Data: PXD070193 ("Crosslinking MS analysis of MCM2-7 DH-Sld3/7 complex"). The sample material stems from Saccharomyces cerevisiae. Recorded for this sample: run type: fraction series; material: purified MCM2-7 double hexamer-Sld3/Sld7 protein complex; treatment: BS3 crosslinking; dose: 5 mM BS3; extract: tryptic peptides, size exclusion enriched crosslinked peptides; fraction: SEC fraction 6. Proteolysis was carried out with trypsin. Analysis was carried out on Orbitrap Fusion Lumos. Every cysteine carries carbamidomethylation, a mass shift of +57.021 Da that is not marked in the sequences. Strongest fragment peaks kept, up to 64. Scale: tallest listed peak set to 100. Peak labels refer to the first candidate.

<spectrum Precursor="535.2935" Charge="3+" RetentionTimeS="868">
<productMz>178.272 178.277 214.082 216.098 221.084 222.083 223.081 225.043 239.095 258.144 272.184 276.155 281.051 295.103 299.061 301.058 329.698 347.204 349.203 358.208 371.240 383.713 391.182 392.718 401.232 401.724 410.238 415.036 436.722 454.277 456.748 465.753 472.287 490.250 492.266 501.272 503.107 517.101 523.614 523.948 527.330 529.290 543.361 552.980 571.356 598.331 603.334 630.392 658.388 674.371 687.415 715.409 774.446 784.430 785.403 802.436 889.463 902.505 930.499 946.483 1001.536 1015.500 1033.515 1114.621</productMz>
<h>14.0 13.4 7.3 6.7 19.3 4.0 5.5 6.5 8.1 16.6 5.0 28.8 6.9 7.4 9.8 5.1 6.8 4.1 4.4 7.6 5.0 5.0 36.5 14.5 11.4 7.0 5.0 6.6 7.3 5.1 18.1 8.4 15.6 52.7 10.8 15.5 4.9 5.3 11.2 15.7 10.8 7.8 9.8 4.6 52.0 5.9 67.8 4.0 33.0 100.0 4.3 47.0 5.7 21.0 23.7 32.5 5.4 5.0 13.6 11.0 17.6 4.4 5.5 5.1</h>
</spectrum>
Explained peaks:
  216.098 int(SQ)
  258.144 y2-H2O
  276.155 y2
  329.698 b6^2+
  349.203 b7-H2O^2+
  358.208 b7^2+
  371.240 b3
  391.182 y3
  392.718 b8-H2O^2+
  401.724 b8^2+
  436.722 y8-NH3^2+
  454.277 b4-H2O
  456.748 b9-H2O^2+
  465.753 b9^2+
  472.287 b4
  490.250 y4
  492.266 b10-H2O^2+
  501.272 b10^2+
  529.290 prec-H2O^3+
  543.361 a5
  571.356 b5
  603.334 y5
  630.392 a6
  658.388 b6
  674.371 y6
  687.415 a7
  715.409 b7
  774.446 a8
  784.430 b8-H2O
  802.436 b8
  889.463 y8
  902.505 a9
  930.499 b9
  946.483 y9
  1001.536 b10
  1015.500 y10-H2O
  1033.515 y10
  1114.621 b11
ID: TRLTVSGSQALVDEK [almost certain]
Formula: C67H118N20O25
Share of listed intensity explained: 76%
Species: Saccharomyces cerevisiae